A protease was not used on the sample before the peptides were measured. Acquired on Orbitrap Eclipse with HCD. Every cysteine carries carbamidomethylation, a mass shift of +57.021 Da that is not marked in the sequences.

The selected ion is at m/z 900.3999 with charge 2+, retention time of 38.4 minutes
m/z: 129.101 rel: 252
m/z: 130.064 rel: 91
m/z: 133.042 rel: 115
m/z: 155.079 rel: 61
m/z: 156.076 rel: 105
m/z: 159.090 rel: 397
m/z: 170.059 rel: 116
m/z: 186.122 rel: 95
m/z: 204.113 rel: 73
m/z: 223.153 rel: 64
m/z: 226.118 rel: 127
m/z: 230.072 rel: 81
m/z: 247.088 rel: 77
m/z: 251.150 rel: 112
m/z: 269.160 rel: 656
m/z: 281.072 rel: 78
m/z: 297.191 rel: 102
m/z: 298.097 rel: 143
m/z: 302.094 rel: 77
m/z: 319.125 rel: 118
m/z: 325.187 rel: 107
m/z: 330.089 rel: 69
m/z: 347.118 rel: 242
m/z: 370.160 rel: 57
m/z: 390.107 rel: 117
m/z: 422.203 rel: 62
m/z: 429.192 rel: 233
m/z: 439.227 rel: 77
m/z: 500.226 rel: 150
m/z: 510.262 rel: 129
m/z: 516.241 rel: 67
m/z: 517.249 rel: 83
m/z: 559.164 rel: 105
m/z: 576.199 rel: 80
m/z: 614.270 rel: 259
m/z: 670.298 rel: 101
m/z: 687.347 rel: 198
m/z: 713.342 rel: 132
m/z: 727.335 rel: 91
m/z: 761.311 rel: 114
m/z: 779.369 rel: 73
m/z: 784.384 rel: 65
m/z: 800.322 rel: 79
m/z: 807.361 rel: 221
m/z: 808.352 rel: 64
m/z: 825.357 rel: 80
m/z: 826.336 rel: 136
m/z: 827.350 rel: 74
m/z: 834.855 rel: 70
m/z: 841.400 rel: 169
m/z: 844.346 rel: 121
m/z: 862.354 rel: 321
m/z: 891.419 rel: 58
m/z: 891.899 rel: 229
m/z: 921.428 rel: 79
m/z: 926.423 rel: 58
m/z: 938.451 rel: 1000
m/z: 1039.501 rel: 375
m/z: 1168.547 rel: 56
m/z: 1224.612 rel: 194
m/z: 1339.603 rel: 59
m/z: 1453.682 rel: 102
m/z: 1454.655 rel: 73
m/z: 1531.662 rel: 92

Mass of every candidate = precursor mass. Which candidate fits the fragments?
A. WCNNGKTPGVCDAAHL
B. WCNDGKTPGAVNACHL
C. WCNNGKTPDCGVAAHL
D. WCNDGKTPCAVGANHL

Answer: B
The b and y ion matches total 7 for A, 17 for B, 7 for C and 13 for D.

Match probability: 0.99
Ion assignments: {"y9": 938.451, "y2": 269.160, "imm. W": 159.090, "y10": 1039.501, "b7": 862.354, "y5": 614.270, "b2": 347.118, "y3": 429.192, "p-NH3++": 891.899, "y15++": 807.361, "y12": 1224.612, "y8": 841.400, "y4": 500.226, "internal-CH": 298.097, "b15-NH3++": 826.336, "y6": 713.342, "internal-PGA": 226.118, "b7-H2O": 844.346, "a2": 319.125, "internal-CND": 390.107, "imm. C(cam)": 133.042, "b6": 761.311, "y2-H2O": 251.150, "internal-PGAV": 325.187, "b4-NH3": 559.164, "y14": 1453.682, "internal-GK": 186.122, "b14": 1531.662, "y9-NH3": 921.428, "internal-PGAVN": 439.227, "b15++": 834.855, "y7": 784.384}